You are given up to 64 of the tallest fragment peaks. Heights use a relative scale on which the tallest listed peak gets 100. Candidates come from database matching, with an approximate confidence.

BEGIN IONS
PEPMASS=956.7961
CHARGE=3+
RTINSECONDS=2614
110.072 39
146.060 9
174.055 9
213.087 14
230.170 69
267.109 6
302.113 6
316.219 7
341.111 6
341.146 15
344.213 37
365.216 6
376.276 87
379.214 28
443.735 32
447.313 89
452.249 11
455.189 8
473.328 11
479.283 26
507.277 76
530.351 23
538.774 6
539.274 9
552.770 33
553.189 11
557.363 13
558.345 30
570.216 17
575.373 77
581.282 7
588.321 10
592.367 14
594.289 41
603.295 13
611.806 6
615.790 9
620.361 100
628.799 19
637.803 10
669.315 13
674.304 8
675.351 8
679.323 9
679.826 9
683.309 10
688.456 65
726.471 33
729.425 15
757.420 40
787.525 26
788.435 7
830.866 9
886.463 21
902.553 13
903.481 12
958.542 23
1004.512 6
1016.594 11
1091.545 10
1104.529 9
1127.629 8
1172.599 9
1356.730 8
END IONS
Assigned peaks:
y1 376.28
y2 447.31
y3 575.37
y4 688.46
y5 787.53
y6 902.55
y7 1016.59
y10 1356.73
b1 344.21
b2 507.28
b3 620.36
b4 757.42
b4^2 379.21
b5 886.46
b5^2 443.74
b6 1104.53
b6^2 552.77
b7^2 603.30
b8^2 683.31
y3-H2O 557.36
y3-NH3 558.35
y8-NH3 1127.63
b7-H2O^2 594.29
b8-H2O^2 674.30
a1 316.22
a2 479.28
a3 592.37
a4 729.43
internal PD 213.09
internal HE 267.11
internal PDQ 341.15
internal PDQN 455.19
internal PDQND 570.22
imm H 110.07
whole tag 230.17
Likeliest peptide: (tmt)-NYLHEW(diox)TC(cam)M(ox)PDQNDVIQAK(tmt)
Chance of being right: 90%
Mods: a TMT 6/10/11-plex tag on the N-terminus, dioxidation on W6, carbamidomethylation on C8, oxidation on M9 and a TMT 6/10/11-plex tag on K19
Formula: C118[13C]8H192N30[15N]2O40S2
Calculated monoisotopic mass: 2867.3624 Da
Mass error: +1.4 ppm
Intensity explained: 78%
Taxon: Mus musculus
Observed mass: 2867.366 Da
Order not fixed by the main ion series: P10-Q12

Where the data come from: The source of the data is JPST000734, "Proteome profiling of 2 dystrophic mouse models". Sample origin: Mus musculus. The sample: strain: C57BL/6 background; material: tibialis anterior muscle; health: mixed: healthy and Duchenne muscular dystrophy models; time: 16 weeks of age; multiplexed genotypes: wild type, mdx, mdx52 (3 mice each); fraction: IEF fraction 51. For digestion, trypsin was used. MS instrument: Q Exactive | fragmentation: HCD.